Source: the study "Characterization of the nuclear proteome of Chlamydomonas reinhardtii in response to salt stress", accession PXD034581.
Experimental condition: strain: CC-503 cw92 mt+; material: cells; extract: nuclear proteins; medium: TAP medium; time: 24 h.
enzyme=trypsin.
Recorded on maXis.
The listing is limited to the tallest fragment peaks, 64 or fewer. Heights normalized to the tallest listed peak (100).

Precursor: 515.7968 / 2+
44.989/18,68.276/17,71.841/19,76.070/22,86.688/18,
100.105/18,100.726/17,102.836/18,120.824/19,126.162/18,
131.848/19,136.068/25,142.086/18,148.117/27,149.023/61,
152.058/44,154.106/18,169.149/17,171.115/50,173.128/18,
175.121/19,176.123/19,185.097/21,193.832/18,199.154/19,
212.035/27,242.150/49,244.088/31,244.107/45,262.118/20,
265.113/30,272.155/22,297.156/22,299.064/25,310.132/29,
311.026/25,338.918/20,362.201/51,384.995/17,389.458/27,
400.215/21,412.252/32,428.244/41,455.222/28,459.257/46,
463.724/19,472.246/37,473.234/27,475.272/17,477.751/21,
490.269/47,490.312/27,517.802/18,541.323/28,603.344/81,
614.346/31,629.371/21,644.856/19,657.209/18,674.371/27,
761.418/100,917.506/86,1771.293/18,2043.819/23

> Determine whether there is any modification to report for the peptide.
No modifications to list.

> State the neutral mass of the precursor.
Applying (m/z − 1.00728) × 2 yields 1029.579 Da.

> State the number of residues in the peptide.
Length: 10 residues.

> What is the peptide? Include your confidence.
IGVSALQNTK
P(correct): 99%

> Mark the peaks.
362.201 = y_3; 490.269 = y_4; 603.344 = y_5; 674.371 = y_6; 761.418 = y_7; 917.506 = y_9; 459.257 = y_9++; 171.115 = b_2; 428.244 = b_5; 472.246 = y_4-H2O; 473.234 = y_4-NH3

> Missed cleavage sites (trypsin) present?
None were missed.

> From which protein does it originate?
Ribosomal protein (CHLRE_02g088900v5, A8I8Z4), residues 284 to 293.

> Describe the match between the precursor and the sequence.
The expected m/z is 515.7982, making the error -2.7 ppm.